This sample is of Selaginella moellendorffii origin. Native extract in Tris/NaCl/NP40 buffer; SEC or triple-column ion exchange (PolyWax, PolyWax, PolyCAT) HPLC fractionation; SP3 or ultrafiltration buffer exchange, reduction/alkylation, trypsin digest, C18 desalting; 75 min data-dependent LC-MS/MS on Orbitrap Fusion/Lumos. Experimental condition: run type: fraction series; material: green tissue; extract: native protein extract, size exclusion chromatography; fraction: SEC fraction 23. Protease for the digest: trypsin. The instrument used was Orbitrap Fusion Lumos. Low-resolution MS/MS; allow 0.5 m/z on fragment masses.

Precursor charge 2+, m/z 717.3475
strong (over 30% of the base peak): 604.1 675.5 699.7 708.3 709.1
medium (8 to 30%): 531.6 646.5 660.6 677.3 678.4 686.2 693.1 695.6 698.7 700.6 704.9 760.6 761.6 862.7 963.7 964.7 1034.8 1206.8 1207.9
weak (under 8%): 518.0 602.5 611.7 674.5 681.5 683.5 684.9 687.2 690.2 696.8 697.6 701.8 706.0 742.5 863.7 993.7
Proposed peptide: NLGDATTDDDLKR 99%
Chemical formula: C57H96N18O25
Calculated mass: 1432.6794 Da
Error: +0.7 ppm
Bonds covered: 8 of 12
Explained peaks: {"y11(2+)": 604.1, "p-H2O(2+)": 708.3, "y11": 1206.8, "y7": 862.7, "y8": 963.7, "a8": 760.6, "y9": 1034.8, "y12(2+)": 660.6, "y5": 646.5, "y8+i": 964.7, "y11+i": 1207.9, "y4": 531.6, "y6": 761.6, "y9(2+)": 518.0, "y7+i": 863.7}